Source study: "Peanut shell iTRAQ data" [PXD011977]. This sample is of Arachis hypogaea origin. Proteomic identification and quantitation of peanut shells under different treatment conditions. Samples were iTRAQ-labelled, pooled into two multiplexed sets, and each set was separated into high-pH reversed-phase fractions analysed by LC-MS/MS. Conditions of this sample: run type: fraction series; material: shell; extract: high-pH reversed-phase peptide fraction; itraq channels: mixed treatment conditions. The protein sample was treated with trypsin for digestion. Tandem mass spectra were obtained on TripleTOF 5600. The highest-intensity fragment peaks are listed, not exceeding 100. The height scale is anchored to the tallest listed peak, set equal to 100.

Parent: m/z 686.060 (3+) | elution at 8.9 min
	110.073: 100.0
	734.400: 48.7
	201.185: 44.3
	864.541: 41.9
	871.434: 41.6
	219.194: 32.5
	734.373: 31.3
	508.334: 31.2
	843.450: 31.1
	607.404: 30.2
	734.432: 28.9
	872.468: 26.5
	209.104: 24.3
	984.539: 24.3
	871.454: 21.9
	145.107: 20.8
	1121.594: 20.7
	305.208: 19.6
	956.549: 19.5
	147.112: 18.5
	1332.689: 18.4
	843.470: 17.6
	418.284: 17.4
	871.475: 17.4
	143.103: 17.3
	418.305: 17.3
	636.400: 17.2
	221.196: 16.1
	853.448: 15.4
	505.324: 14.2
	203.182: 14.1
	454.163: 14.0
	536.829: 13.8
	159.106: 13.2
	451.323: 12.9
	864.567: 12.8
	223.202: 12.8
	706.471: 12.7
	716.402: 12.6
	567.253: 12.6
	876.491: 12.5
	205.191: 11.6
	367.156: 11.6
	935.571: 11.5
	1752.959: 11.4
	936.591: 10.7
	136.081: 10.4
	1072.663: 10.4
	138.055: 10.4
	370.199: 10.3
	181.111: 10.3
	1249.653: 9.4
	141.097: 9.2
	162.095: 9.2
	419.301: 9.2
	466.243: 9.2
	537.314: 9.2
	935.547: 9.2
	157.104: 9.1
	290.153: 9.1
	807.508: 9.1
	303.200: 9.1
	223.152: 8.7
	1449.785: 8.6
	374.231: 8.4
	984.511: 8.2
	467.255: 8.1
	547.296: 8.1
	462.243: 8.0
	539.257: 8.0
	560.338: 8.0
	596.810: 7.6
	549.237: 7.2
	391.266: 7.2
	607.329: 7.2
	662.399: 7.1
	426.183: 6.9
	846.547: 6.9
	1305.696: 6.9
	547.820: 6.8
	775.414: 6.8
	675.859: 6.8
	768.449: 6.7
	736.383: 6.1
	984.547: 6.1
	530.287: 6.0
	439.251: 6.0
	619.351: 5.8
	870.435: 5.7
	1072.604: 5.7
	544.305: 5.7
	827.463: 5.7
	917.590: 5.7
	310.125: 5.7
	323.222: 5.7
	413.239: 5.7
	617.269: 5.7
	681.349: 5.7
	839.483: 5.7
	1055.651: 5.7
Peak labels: 110.073: H immonium, 451.323: y1, 505.324: b2, 508.334: y2, 536.829: y8^2, 607.404: y3, 675.859: b11^2, 706.471: y4, 716.402: b5-H2O, 734.400: b5, 846.547: y6-H2O, 853.448: b6-H2O, 864.541: y6, 871.454: b6, 917.590: y7-H2O, 935.571: y7, 956.549: a7, 984.539: b7, 1072.663: y8, 1121.594: b8, 1249.653: b10, 1332.689: b11-H2O, 1449.785: b12
Likeliest peptide: [iTRAQ8plex]-LSGGDHIHAGTVVGK[iTRAQ8plex]
Est. probability: 99%
Other possibilities: none found
PTMs: an iTRAQ 8-plex tag on the N-terminus and an iTRAQ 8-plex tag on K15 | Calculated monoisotopic mass: 2055.1686 Da | Backbone bonds with an ion: 11 of 14 | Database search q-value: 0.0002 | Observed mass: 2055.158 Da | Stretches of unproven order: L1-S2, G3-D5